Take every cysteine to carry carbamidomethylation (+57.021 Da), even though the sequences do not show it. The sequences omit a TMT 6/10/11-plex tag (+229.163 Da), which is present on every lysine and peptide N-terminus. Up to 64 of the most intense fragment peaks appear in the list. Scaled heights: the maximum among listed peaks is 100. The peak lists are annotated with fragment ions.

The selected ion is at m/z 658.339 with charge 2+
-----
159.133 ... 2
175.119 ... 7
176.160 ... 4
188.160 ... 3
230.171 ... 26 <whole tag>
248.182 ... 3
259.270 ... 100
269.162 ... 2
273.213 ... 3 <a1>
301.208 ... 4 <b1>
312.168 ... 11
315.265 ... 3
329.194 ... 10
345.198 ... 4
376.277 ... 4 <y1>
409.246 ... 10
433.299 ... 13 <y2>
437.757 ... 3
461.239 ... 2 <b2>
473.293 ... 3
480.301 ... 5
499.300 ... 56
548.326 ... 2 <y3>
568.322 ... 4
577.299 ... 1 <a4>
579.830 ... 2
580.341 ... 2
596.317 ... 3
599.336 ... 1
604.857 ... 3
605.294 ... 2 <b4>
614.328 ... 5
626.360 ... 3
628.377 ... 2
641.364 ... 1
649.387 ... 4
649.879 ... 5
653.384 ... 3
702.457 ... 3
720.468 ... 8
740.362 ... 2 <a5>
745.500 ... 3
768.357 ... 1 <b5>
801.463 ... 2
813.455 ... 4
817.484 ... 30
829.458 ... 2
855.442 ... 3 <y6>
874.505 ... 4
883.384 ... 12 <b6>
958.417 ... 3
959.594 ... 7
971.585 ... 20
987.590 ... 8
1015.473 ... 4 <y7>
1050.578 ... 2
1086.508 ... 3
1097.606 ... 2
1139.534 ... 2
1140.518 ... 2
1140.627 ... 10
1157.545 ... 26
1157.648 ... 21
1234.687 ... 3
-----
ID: ACGSYN[+0.9840]GK
P(correct): 0.85
Chemical formula: C50[13C]8H92N12[15N]2O18S
Theoretical neutral mass: 1314.6644 Da
Matched intensity: 16%
Protein match: Large ribosomal subunit protein bL32 (rpmF, O34687)
Protein's organism: Bacillus subtilis
Neutral mass: 1314.663 Da
Stretches of unproven order: G3-S4

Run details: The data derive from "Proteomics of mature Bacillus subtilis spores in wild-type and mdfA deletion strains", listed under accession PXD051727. The analysed material came from Bacillus subtilis PY79. The sample: strain: PY79; material: mature spores; extract: high pH reversed-phase peptide fraction; fraction: 3. Enzymatic digestion was performed using trypsin. The instrument was Orbitrap Fusion.